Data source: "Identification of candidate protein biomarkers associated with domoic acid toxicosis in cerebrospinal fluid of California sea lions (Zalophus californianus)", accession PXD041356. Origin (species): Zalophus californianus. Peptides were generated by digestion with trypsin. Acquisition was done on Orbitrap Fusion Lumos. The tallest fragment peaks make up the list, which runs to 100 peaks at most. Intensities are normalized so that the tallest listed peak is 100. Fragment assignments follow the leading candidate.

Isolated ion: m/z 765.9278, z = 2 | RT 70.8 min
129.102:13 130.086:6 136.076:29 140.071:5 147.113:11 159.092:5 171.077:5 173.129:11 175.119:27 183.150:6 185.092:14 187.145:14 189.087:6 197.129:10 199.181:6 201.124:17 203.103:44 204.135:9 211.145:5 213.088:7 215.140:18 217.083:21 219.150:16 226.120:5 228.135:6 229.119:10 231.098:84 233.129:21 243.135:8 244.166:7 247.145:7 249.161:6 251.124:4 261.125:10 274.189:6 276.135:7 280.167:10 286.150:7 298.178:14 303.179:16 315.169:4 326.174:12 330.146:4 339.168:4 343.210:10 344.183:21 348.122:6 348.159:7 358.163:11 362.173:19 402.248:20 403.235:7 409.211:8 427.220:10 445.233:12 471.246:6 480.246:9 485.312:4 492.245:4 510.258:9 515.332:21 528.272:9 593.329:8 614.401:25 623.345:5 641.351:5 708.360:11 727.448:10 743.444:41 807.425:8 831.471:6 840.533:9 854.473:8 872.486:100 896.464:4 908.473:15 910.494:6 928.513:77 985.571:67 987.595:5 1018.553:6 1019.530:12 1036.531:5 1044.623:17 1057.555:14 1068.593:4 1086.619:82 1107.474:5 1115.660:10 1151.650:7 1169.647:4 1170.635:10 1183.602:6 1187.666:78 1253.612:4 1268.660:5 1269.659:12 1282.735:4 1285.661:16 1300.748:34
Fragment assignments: 175.119 y1 | 303.179 y2 | 402.248 y3 | 515.332 y4 | 614.401 y5 | 743.444 y6 | 872.486 y7 | 985.571 y8 | 1086.619 y9 | 1187.666 y10 | 1300.748 y11 | 231.098 b2 | 344.183 b3 | 445.233 b4 | 286.150 y2-NH3 | 854.473 y7-H2O | 1169.647 y10-H2O | 1170.635 y10-NH3 | 1282.735 y11-H2O | 213.088 b2-H2O | 326.174 b3-H2O | 427.220 b4-H2O | 528.272 b5-H2O | 641.351 b6-H2O | 203.103 a2 | 187.145 int(LT-CO) | 197.129 int(LT-H2O) | 201.124 int(EV-CO) | 215.140 int(LT) | 228.135 int(VQ) | 229.119 int(EV) | 243.135 int(EL) | 358.163 int(EEV) | 471.246 int(LEEV)
Candidate: TELTTLEEVLVQR, high
Modifications: none; Calculated monoisotopic mass: 1529.8301 Da; Precursor error: +7.2 ppm; Intensity explained: 57%; Bonds covered: 11 of 12; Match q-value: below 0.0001; From protein: Protein tweety homolog (TTYH1, A0A6J2EYR2); Position in protein: 153-165; Taxon: Zalophus californianus; Measured neutral mass: 1529.841 Da; Residues whose order the peaks leave open: T1-E2